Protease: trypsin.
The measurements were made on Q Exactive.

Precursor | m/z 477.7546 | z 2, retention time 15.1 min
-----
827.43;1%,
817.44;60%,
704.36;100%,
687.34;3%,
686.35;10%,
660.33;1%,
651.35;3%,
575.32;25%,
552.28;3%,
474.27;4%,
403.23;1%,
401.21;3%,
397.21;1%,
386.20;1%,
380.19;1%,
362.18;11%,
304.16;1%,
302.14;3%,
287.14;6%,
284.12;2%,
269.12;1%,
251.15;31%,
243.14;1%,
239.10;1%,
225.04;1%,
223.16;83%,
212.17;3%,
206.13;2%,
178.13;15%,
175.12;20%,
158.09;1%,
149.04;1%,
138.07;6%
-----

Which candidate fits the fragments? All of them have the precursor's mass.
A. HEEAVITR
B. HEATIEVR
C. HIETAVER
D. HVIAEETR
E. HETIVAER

Pick C, HIETAVER.

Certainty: 99%
Matched peaks:
y1-NH3: 158.09
y1: 175.12
a2: 223.16
int. IE: 243.14
b2: 251.15
int. ETA-H2O: 284.12
y2-NH3: 287.14
int. ETA: 302.14
y2: 304.16
b3-H2O: 362.18
b3: 380.19
y3-NH3: 386.20
int. ETAV: 401.21
y3: 403.23
y4: 474.27
b5: 552.28
y5: 575.32
b6: 651.35
y6-H2O: 686.35
y6-NH3: 687.34
y6: 704.36
y7: 817.44